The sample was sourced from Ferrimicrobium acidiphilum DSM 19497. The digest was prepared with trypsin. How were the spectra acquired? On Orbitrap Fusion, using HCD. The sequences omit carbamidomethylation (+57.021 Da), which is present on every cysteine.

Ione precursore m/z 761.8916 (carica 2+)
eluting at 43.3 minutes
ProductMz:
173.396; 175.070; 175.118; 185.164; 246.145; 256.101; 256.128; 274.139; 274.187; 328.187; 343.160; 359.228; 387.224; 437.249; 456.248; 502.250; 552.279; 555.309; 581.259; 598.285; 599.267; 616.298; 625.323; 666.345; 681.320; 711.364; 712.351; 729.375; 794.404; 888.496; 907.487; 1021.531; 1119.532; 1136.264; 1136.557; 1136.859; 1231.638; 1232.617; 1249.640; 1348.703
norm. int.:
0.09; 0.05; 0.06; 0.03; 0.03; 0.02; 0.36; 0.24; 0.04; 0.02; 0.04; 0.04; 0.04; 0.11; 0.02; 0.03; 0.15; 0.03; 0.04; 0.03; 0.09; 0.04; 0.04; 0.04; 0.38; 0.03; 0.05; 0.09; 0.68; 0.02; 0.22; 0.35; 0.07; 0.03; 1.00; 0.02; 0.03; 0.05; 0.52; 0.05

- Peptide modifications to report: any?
  No.

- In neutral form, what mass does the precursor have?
  Neutral mass = 2 × (m/z − 1.00728) = 1521.769 Da.

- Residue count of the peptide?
  The peptide has 13 residues.

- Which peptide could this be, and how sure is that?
  SSVIDNLLEDYVR, 0.99

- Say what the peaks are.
  175.070 -> b2 | 175.118 -> y1 | 246.145 -> a3 | 256.128 -> b3-H2O | 274.139 -> b3 | 274.187 -> y2 | 328.187 -> internal VID | 343.160 -> internal IDN | 359.228 -> a4 | 387.224 -> b4 | 437.249 -> y3 | 456.248 -> internal IDNL | 502.250 -> b5 | 552.279 -> y4 | 598.285 -> b6-H2O | 599.267 -> b6-NH3 | 616.298 -> b6 | 625.323 -> y10²⁺ | 666.345 -> y11-NH3²⁺ | 681.320 -> y5 | 711.364 -> b7-H2O | 712.351 -> b7-NH3 | 729.375 -> b7 | 794.404 -> y6 | 907.487 -> y7 | 1021.531 -> y8 | 1119.532 -> y9-NH3 | 1136.557 -> y9 | 1231.638 -> y10-H2O | 1232.617 -> y10-NH3 | 1249.640 -> y10 | 1348.703 -> y11

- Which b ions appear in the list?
  b2, b3, b4, b5, b6 and b7.

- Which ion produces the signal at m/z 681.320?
  m/z 681.320 is assigned as y5, that is, the last 5 residues (EDYVR), charge 1+.

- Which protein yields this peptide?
  Dipeptide transport system permease protein DppB (dppB1, A0A0D8FY02), residues 201 to 213.